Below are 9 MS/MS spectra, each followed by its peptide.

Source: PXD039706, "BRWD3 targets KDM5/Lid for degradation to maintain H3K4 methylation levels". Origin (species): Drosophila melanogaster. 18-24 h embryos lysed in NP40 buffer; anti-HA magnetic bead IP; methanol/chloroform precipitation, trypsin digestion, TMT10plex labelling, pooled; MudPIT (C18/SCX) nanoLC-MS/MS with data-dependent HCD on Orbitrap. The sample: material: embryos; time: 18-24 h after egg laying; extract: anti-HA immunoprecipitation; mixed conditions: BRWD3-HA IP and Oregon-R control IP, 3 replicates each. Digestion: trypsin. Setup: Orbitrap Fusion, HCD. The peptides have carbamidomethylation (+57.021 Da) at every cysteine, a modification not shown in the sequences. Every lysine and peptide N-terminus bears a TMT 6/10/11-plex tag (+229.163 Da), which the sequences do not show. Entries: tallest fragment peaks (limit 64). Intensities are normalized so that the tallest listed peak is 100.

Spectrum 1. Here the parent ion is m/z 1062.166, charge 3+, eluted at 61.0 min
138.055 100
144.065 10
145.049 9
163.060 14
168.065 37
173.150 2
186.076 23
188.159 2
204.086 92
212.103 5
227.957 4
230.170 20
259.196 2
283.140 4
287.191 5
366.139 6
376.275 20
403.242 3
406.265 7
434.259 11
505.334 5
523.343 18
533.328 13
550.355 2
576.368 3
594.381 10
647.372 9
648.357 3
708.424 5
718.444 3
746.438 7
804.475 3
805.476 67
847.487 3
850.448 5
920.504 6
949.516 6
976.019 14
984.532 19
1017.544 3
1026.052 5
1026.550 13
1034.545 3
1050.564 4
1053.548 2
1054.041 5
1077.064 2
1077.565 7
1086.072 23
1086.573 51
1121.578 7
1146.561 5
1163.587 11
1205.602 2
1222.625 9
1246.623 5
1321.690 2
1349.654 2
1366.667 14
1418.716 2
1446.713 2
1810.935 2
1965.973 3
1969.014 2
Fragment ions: y1 376.275, y2 523.343, y3 594.381, y4 708.424, y5 805.476, y5^2+ 403.242, y6 920.504, y7 1034.545, y8 1121.578, y9 1222.625, y10 1321.690, b1 287.191, b2 434.259, b3 533.328, b4 647.372, b5 746.438, b6 847.487, b9 1163.587, y3-18 576.368, y9-17 1205.602, y11-17 1418.716, b9-17 1146.561, a1 259.196, a2 406.265, a3 505.334, a5 718.444, oxonium HexNAc fragment 138.055, oxonium HexNAc fragment 144.065, oxonium HexNAc-2H2O 168.065, oxonium HexNAc-H2O 186.076, oxonium HexNAc 204.086, oxonium HexHexNAc 366.139, Y0^2+ 984.532, Y1^2+ 1086.072, Y4^2+ 1349.654, PN internal 212.103, PNA internal 283.140, intact tag 230.170, Y1^2+ isotope 1086.573
Hits:
* GFVN[Glycan:HexNAc2Hex5]VTSNDPNAFK, 0.90
Monoisotopic mass: 3183.4747 Da
Matched intensity: 83%
Bonds covered: 13 of 13

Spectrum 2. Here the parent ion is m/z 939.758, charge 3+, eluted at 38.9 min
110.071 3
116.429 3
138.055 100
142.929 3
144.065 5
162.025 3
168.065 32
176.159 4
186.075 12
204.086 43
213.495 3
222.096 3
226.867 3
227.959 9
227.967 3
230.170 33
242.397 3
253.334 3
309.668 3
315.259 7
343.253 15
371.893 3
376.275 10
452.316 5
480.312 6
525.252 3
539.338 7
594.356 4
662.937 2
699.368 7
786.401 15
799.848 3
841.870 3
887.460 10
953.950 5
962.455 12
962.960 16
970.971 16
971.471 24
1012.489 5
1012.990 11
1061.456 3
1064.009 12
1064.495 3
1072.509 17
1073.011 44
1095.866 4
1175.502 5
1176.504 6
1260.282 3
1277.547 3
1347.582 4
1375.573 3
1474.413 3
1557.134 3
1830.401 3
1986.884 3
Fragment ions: y1 376.275, y2 539.338, y3 699.368, y4 786.401, y6 1061.456, y7 1175.502, y9 1347.582, y11^2+ 799.848, b1 343.253, b2 480.312, b3 594.356, a1 315.259, a2 452.316, oxonium HexNAc fragment 138.055, oxonium HexNAc fragment 144.065, oxonium HexNAc-2H2O 168.065, oxonium HexNAc-H2O 186.075, oxonium HexNAc 204.086, Y0^2+ 970.971, Y1^2+ 1072.509, imm H 110.071, intact tag 230.170, Y0^2+ isotope 971.471, y7 isotope 1176.504
Hits:
* IHNATNCDSCYK, glycosylated (about 876 Da of glycan, composition uncertain), 0.90

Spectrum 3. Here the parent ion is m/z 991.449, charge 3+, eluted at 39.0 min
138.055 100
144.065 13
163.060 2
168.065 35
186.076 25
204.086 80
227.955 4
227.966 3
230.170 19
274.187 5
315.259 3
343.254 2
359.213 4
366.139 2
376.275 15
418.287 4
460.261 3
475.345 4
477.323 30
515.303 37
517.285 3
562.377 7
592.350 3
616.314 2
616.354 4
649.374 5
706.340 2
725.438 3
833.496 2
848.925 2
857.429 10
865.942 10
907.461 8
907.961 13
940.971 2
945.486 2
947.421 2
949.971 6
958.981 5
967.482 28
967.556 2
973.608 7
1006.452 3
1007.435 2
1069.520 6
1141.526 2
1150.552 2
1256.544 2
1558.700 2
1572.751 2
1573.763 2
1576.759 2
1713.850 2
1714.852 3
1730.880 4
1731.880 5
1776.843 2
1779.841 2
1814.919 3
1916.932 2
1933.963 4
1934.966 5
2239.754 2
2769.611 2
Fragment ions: y1 376.275, y2 475.345, y3 562.377, y4 725.438, b1 359.213, b2 460.261, b3 517.285, b7 1006.452, b9 1256.544, oxonium HexNAc fragment 138.055, oxonium HexNAc fragment 144.065, oxonium HexNAc-2H2O 168.065, oxonium HexNAc-H2O 186.076, oxonium HexNAc 204.086, oxonium HexHexNAc 366.139, Y0^2+ 865.942, Y1^2+ 967.482, Y0 1730.880, Y1 1933.963, intact tag 230.170, Y0 isotope 1731.880, Y1 isotope 1934.966
Hits:
* ETGTCNNYSVK, glycosylated (about 1241 Da of glycan, composition uncertain), 0.90

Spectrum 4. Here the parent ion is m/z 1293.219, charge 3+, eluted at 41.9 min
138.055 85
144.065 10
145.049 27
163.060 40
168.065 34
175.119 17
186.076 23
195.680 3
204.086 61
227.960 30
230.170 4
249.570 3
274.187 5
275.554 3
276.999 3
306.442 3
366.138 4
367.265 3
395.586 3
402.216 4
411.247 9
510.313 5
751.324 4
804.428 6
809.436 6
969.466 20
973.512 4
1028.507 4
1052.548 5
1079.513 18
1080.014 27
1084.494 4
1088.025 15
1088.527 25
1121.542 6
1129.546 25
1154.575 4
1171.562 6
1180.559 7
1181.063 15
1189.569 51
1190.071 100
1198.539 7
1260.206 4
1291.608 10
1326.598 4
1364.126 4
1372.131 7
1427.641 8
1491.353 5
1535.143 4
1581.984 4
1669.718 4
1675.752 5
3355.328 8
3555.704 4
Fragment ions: y1 175.119, y2 274.187, y3 411.247, y4 510.313, y7 809.436, y8 969.466, y9 1084.494, y10 1198.539, y11 1326.598, y12 1427.641, y14 1675.752, b9-17 1189.569, oxonium HexNAc fragment 138.055, oxonium HexNAc fragment 144.065, oxonium HexNAc-2H2O 168.065, oxonium HexNAc-H2O 186.076, oxonium HexNAc 204.086, oxonium HexHexNAc 366.138, Y0^2+ 1088.025, Y3^2+ 1372.131, intact tag 230.170, Y0^2+ isotope 1088.527
Hits:
* GNVTFTQNDCGQNVHVR plus an N-glycan of composition HexNAc2Hex8 (+1702.581 Da), site not determined, 0.90

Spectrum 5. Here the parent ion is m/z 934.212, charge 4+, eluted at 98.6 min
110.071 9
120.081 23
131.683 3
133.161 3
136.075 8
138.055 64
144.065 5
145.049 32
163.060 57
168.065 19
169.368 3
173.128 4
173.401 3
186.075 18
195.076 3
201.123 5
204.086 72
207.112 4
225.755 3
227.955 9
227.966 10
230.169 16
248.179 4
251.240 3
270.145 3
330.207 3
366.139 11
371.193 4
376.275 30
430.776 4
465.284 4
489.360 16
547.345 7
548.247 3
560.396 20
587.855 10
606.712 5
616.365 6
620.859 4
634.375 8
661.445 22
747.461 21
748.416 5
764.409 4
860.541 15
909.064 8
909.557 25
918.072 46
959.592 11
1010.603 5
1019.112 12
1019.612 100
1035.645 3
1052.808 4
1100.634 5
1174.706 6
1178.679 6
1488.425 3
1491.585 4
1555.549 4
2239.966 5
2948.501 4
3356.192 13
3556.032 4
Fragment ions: y1 376.275, y2 489.360, y3 560.396, y4 661.445, b3 547.345, b4 634.375, b5 747.461, b6 860.541, b9 1174.706, b4-18 616.365, oxonium HexNAc fragment 138.055, oxonium HexNAc fragment 144.065, oxonium HexNAc-2H2O 168.065, oxonium HexNAc-H2O 186.075, oxonium HexNAc 204.086, oxonium HexHexNAc 366.139, Y0^2+ 918.072, Y1^2+ 1019.612, LS-28 internal 173.128, LS internal 201.123, imm F 120.081, intact tag 230.169
Hits:
* GFLSILSNLTAIK with an N-glycan of about 1899 Da, composition not settled, 0.90

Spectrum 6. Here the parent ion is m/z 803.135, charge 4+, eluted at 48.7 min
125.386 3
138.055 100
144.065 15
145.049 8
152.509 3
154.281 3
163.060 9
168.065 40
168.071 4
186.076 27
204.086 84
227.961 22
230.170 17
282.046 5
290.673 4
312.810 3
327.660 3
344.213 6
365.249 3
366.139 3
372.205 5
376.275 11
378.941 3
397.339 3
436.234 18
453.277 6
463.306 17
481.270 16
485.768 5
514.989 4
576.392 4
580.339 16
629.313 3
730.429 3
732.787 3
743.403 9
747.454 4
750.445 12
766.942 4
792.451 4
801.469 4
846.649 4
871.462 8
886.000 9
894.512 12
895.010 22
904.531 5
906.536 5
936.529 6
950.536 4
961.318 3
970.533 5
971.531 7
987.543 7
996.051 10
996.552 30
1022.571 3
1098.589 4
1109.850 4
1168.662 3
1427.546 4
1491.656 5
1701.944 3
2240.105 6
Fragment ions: y1 376.275, y2 463.306, y3 576.392, y5 747.454, b1 344.213, b2 481.270, b3 580.339, b3^2+ 290.673, b4 743.403, b4^2+ 372.205, b5 871.462, b5^2+ 436.234, b6 970.533, b6^2+ 485.768, b8 1098.589, y5-17 730.429, y6-17 801.469, a2 453.277, oxonium HexNAc fragment 138.055, oxonium HexNAc fragment 144.065, oxonium HexNAc-2H2O 168.065, oxonium HexNAc-H2O 186.076, oxonium HexNAc 204.086, oxonium HexHexNAc 366.139, Y0^2+ 894.512, Y1^2+ 996.051, intact tag 230.170, Y0^2+ isotope 895.010, b6 isotope 971.531, Y1^2+ isotope 996.552
Hits:
* NHVYQVAGN[Glycan:HexNAc3Hex5]LSK selected as M+2, 0.90
Monoisotopic mass: 3206.5118 Da
Matched intensity: 74%
Bonds covered: 11 of 11

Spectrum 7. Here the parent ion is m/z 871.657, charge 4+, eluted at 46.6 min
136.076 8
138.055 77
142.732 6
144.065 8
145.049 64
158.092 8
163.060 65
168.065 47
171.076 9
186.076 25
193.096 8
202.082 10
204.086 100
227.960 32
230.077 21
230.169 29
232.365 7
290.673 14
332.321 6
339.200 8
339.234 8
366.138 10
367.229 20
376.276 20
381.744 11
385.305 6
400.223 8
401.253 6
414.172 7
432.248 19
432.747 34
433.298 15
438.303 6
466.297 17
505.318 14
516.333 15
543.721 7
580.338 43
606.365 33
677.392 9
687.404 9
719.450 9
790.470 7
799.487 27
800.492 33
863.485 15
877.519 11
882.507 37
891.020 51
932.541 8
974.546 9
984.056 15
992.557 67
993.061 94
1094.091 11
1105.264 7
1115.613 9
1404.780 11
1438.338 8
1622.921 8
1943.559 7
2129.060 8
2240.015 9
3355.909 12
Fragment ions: y1 376.276, y2 505.318, y3 606.365, y4 719.450, y6 877.519, b1 367.229, b2 466.297, b3 580.338, b3^2+ 290.673, b4 677.392, b4^2+ 339.200, b5 790.470, a1 339.234, a2 438.303, oxonium HexNAc fragment 138.055, oxonium HexNAc fragment 144.065, oxonium HexNAc-2H2O 168.065, oxonium HexNAc-H2O 186.076, oxonium HexNAc 204.086, oxonium HexHexNAc 366.138, Y0^2+ 891.020, Y1^2+ 992.557, Y2^2+ 1094.091, intact tag 230.169, Y1^2+ isotope 993.061
Hits:
* HVNPIN[Glycan:HexNAc2Hex8]GTITEK, 0.90
Monoisotopic mass: 3482.6062 Da
Matched intensity: 55%
Bonds covered: 10 of 11

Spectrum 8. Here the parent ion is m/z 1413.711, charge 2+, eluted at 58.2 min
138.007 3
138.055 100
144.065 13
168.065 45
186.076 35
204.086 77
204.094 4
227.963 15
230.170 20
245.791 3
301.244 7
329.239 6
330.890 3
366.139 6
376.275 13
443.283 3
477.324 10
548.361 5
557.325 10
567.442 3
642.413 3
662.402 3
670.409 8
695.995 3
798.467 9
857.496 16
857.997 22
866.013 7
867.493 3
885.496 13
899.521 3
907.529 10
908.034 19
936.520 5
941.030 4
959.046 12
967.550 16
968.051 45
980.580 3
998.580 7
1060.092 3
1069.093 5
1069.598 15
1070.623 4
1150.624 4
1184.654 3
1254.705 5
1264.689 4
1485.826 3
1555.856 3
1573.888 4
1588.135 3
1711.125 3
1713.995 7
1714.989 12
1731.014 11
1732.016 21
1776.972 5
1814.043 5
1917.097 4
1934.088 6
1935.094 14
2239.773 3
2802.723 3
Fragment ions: y1 376.275, y2 477.324, y3 548.361, y4 662.402, b1 329.239, b2 443.283, b3 557.325, b4 670.409, b5 798.467, b6 885.496, b7 998.580, b10 1254.705, b6-18 867.493, b7-18 980.580, a1 301.244, a4 642.413, oxonium HexNAc fragment 138.055, oxonium HexNAc fragment 144.065, oxonium HexNAc-2H2O 168.065, oxonium HexNAc-H2O 186.076, oxonium HexNAc 204.086, oxonium HexHexNAc 366.139, Y0^2+ 866.013, Y1^2+ 967.550, Y2^2+ 1069.093, Y0 1731.014, Y1 1934.088, intact tag 230.170, Y0 isotope 1732.016, Y1 isotope 1935.094
Hits:
* VNNLQSIAN[Glycan:HexNAc3Hex3]ATK, 0.90
Monoisotopic mass: 2825.4058 Da
Matched intensity: 65%
Bonds covered: 11 of 11

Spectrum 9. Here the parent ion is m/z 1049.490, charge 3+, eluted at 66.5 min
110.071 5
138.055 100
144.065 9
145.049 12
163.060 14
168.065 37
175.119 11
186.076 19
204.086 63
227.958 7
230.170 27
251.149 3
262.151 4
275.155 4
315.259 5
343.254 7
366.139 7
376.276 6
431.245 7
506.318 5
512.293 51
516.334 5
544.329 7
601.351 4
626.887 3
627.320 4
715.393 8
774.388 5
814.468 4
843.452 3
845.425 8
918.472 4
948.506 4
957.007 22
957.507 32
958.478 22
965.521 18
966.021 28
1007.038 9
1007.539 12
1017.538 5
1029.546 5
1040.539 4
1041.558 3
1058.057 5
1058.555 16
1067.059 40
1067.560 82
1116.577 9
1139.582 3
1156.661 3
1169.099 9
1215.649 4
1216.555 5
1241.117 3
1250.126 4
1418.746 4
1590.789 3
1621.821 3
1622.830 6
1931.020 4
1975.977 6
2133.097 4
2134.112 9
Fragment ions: y1 175.119, y2 262.151, y4 512.293, y5 627.320, y6 774.388, y7 845.425, y9 1029.546, y10 1116.577, y11 1215.649, b2 431.245, b3 544.329, b4 601.351, b5 715.393, b6 814.468, b10 1156.661, b12 1418.746, a3 516.334, oxonium HexNAc fragment 138.055, oxonium HexNAc fragment 144.065, oxonium HexNAc-2H2O 168.065, oxonium HexNAc-H2O 186.076, oxonium HexNAc 204.086, oxonium HexHexNAc 366.139, Y0^2+ 965.521, Y1^2+ 1067.059, Y1 2133.097, HL internal 251.149, imm H 110.071, intact tag 230.170, Y0^2+ isotope 966.021, Y1^2+ isotope 1067.560, Y1 isotope 2134.112
Hits:
* SNLGN[Glycan:HexNAc2Hex5]VSALAFDHLSR, 0.90
Monoisotopic mass: 3145.4500 Da
Matched intensity: 70%
Bonds covered: 12 of 15